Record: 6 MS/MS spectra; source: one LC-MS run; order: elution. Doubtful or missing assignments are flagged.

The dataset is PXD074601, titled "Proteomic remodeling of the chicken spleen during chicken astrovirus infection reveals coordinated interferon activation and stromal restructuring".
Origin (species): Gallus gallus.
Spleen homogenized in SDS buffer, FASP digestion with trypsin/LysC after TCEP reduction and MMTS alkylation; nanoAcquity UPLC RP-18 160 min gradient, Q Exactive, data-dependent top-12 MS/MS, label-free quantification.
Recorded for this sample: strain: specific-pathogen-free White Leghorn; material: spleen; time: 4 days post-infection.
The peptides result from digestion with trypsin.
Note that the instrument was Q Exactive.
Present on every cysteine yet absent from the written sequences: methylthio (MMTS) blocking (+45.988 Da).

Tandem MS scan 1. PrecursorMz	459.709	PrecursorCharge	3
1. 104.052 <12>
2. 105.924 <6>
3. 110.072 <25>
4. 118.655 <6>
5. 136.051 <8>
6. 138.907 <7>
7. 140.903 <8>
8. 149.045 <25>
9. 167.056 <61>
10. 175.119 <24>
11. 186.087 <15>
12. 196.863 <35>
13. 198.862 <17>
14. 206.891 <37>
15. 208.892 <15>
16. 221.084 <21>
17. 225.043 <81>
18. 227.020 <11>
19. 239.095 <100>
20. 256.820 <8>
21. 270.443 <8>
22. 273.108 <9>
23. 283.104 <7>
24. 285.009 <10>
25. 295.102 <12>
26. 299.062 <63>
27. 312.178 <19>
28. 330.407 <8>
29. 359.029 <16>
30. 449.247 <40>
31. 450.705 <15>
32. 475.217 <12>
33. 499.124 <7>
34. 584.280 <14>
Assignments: no assignments
Ranked matches: no peptide assigned

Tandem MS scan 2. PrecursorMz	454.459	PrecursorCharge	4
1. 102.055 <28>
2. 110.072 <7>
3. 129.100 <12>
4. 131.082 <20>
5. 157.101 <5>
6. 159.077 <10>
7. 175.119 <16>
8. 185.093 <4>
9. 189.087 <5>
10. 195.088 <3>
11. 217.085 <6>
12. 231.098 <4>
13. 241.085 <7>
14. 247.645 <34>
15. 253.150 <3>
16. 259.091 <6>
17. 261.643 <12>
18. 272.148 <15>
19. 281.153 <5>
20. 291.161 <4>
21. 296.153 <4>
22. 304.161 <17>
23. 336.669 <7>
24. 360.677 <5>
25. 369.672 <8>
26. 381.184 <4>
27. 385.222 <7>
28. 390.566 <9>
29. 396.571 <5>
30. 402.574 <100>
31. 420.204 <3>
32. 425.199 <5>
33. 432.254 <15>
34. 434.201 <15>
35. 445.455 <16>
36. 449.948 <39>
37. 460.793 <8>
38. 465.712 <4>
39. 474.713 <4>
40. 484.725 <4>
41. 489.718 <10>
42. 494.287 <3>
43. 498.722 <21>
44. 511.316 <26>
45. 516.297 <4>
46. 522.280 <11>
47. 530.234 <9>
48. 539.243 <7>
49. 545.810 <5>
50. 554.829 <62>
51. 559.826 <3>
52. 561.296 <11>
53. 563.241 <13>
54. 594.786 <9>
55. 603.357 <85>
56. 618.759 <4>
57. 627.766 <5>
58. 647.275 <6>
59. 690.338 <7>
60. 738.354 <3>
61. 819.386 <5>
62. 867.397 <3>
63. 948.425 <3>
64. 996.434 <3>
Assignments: no assignments
Ranked matches: not identified

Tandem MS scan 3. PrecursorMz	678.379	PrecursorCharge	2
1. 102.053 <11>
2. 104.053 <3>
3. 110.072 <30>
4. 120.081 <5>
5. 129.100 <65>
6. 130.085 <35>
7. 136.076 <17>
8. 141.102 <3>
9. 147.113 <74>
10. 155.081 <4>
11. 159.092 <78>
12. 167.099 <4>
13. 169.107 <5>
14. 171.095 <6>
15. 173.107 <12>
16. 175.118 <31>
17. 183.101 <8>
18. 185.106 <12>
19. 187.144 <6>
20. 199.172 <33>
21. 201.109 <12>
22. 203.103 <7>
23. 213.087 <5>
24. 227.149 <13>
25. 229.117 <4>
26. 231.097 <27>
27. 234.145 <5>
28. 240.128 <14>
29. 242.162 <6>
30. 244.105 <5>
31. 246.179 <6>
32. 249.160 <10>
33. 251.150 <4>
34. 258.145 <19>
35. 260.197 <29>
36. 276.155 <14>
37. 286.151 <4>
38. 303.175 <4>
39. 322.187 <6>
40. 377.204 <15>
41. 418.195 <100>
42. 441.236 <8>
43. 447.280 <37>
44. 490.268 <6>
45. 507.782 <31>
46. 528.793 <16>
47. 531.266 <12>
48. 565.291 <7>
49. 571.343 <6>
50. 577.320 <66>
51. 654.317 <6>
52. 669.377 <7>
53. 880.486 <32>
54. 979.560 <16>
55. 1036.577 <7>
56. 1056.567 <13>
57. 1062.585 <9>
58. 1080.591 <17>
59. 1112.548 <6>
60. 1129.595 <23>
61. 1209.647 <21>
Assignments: 130.085 [y1-NH3+] | 147.113 [y1+] | 258.145 [y2-H2O+] | 276.155 [y2+] | 377.204 [y3+] | 507.782 [y9++] | 565.291 [y10++] | 669.377 [p-H2O++] | 880.486 [b8+] | 979.560 [b9+] | 1062.585 [b10-H2O+] | 1080.591 [b10+] | 1112.548 [y10-NH3+] | 1129.595 [y10+] | 1209.647 [b11+]
Ranked matches:
- IIDGRPVEVTEK	0.80

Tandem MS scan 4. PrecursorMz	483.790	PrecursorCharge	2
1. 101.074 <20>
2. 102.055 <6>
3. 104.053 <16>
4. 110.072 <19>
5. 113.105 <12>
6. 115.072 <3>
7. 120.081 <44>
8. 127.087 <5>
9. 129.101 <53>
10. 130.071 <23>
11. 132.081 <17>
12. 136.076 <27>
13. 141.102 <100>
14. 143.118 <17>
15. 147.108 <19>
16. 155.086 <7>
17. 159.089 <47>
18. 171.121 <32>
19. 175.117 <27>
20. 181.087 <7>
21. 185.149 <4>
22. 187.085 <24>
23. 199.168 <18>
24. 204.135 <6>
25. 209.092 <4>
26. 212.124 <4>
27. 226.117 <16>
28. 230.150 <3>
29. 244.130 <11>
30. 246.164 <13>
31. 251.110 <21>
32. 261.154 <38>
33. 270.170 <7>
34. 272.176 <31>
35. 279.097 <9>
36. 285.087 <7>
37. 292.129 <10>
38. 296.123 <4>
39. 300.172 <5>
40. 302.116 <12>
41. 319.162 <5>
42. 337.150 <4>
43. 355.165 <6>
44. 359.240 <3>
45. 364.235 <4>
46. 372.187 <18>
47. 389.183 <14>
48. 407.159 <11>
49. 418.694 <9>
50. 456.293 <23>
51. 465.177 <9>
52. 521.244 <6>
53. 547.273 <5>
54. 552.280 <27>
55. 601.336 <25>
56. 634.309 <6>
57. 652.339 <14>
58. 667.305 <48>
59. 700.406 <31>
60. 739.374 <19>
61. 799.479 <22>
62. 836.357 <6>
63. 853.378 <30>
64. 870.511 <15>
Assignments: no assignments
Ranked matches: no reliable match

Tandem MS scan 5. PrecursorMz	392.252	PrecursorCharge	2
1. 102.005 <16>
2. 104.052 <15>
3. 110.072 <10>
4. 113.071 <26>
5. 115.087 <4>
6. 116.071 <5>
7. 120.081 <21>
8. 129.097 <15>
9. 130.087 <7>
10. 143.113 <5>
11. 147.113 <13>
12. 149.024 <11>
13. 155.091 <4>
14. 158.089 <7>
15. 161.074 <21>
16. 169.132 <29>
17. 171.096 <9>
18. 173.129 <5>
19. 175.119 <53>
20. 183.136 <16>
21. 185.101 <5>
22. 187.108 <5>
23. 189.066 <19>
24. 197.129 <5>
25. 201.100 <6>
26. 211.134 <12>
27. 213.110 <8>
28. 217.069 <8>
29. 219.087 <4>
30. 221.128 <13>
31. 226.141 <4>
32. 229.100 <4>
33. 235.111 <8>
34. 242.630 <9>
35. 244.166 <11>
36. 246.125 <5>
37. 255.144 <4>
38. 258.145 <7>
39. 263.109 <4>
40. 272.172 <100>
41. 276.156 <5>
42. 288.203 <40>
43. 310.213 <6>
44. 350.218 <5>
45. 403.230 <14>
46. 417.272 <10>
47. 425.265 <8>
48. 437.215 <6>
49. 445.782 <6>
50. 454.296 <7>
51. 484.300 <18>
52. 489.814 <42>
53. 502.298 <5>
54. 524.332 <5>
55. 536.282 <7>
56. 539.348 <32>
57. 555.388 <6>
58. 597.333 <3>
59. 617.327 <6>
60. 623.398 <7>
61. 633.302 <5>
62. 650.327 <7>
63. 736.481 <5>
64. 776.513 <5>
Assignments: no assignments
Ranked matches: unidentified

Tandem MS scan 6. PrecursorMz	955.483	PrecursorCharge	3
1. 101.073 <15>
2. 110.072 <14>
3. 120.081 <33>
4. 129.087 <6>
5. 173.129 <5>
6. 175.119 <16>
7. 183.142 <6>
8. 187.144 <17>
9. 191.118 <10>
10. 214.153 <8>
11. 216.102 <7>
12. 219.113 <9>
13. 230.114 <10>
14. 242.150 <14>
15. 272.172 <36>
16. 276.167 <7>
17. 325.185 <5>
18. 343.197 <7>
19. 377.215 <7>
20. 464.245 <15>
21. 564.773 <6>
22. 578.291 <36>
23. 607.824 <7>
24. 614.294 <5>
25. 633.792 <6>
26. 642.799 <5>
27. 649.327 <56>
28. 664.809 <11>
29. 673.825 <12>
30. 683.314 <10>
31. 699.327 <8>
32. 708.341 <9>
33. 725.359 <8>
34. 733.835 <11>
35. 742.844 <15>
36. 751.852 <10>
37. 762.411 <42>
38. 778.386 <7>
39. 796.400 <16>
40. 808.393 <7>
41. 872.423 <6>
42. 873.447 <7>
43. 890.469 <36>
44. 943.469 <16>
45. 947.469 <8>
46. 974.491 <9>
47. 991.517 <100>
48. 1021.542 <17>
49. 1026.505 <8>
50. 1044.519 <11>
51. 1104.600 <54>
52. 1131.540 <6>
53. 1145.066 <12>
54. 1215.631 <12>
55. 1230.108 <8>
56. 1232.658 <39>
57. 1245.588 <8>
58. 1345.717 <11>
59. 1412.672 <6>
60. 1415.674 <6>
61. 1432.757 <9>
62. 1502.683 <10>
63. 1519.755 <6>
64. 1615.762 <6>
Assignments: no assignments
Ranked matches: not identified